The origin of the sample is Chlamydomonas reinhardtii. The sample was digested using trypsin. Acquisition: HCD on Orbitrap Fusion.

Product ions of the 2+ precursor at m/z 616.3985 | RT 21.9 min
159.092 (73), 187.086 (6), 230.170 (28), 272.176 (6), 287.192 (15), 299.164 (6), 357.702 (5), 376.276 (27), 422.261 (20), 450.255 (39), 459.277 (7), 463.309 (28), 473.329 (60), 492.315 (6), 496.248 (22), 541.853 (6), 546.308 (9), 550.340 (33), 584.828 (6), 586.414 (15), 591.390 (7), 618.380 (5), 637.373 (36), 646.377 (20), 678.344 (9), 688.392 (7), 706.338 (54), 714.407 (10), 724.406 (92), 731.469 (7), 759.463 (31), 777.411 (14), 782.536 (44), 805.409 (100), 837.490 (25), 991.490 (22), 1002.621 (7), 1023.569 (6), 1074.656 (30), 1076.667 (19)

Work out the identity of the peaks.
230.17 = intact tag, 287.19 = b1, 376.28 = y1, 422.26 = a2, 450.26 = b2, 473.33 = y2, 586.41 = y3, 618.38 = a4, 646.38 = b4, 731.47 = a5, 759.46 = b5, 782.54 = y5

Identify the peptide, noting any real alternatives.
(tmt)-GYPVLPK(tmt) (prob. 0.90)

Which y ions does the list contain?
y1, y2, y3 and y5.

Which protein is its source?
Protein arginine N-methyltransferase (CHLRE_03g176550v5, A0A2K3DXG2), residues 244 to 250.

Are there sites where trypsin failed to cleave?
Missed sites: 0.